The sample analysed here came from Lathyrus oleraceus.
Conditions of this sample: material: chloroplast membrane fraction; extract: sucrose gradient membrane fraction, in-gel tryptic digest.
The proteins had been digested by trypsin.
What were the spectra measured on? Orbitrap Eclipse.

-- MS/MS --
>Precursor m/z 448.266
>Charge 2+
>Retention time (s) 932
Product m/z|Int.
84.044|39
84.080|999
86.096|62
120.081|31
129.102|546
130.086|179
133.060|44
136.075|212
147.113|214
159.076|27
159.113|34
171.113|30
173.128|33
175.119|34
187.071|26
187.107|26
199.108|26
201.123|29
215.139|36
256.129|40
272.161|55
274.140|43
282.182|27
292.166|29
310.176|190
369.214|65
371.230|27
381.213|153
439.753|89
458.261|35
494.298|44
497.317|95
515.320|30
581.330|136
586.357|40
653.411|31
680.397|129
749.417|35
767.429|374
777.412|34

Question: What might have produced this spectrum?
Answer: {"KSVSIAYK": "99%"}

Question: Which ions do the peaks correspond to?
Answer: 84.080 is immonium K-17; 129.102 is y1-18; 767.429 is y7; 147.113 is y1; 136.075 is immonium Y; 310.176 is y2; 130.086 is y1-17; 381.213 is y3; 581.330 is y5; 680.397 is y6; 439.753 is parent-17^2; 86.096 is immonium L/I; 272.161 is int(SIA); 494.298 is y4; 274.140 is int(SVS); 256.129 is int(SVS-18); 586.357 is b6; 749.417 is b7; 159.113 is int(SV-28); 173.128 is int(SI-28); 515.320 is b5; 201.123 is int(SI); 292.166 is y2-18; 371.230 is int(VSIA); 199.108 is b2-17; 187.107 is int(SV)

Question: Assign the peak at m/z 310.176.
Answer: Ion: y2. m/z: 310.176. Corresponds to the last 2 residues (YK), charge 1+.

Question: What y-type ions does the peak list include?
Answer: y1, y2, y3, y4, y5, y6 and y7.

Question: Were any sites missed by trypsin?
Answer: n = 1; after K1.